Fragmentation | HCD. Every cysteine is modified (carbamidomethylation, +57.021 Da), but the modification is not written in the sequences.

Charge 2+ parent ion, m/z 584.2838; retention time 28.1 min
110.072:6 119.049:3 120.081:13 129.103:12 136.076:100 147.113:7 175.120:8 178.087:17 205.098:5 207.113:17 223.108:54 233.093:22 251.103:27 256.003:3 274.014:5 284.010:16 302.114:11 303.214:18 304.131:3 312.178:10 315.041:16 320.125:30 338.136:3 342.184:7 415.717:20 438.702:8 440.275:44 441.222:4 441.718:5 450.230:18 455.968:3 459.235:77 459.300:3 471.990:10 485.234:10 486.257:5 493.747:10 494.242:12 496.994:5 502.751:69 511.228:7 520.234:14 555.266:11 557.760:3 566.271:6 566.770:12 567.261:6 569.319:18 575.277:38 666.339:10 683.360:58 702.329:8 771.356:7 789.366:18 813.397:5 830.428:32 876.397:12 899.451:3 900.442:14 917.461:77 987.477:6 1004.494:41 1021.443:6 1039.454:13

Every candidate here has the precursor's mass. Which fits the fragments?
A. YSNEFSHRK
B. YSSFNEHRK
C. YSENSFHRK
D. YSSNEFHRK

Answer: B
Count of matched b and y ions: 10 for A, 16 for B, 10 for C and 13 for D.

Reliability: 0.99
Fragment ions:
ion	m/z
imm H	110.072
imm F	120.081
y1-H2O	129.103
imm Y	136.076
y1	147.113
a2	223.108
b2-H2O	233.093
b2	251.103
y2	303.214
b3-H2O	320.125
b3	338.136
y5²⁺	342.184
y6²⁺	415.717
y3	440.275
y7-H2O²⁺	450.230
y7²⁺	459.235
y8-H2O²⁺	493.747
y8-NH3²⁺	494.242
y8²⁺	502.751
b8²⁺	511.228
y4	569.319
precursor-H2O²⁺	575.277
y5-NH3	666.339
y5	683.360
y6-NH3	813.397
y6	830.428
y7-H2O	899.451
y7-NH3	900.442
y7	917.461
y8-NH3	987.477
y8	1004.494
b8	1021.443